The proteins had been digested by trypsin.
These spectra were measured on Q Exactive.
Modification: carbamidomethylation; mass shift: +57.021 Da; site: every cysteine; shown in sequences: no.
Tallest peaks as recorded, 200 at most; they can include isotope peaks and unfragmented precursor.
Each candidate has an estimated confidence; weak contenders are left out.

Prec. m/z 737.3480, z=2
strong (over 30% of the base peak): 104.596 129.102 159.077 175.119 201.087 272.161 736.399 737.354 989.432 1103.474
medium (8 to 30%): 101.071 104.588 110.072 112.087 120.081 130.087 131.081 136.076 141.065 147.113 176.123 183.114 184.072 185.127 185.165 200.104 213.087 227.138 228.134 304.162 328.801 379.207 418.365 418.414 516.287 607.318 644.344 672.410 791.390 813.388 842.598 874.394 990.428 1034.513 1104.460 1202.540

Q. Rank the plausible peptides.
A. SALVNDDDQAQAAR
Posterior probability: 99%

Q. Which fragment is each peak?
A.
101.071  Imm-Q
112.087  Imm-R-NH3
131.081  a2
141.065  b2-H2O
159.077  b2
175.119  y1
176.123  y1 M+1
185.127  AL internal
200.104  QA internal
272.161  b3
516.287  y5
644.344  y6
737.354  precursor(2+)
874.394  y8
989.432  y9
990.428  y9 M+1
1103.474  y10
1202.540  y11

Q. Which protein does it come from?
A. Calcineurin-like phosphoesterase family protein (L490_0104, A0ABR4RKB8), residues 523 to 536.

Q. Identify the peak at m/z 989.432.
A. The annotation at m/z 989.432 is y9, which stands for the last 9 residues (DDDQAQAAR), charge 1+.

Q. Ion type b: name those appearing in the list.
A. b2 and b3.

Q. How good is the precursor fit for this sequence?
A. Error in ppm: -2.8 (calculated m/z 737.3501).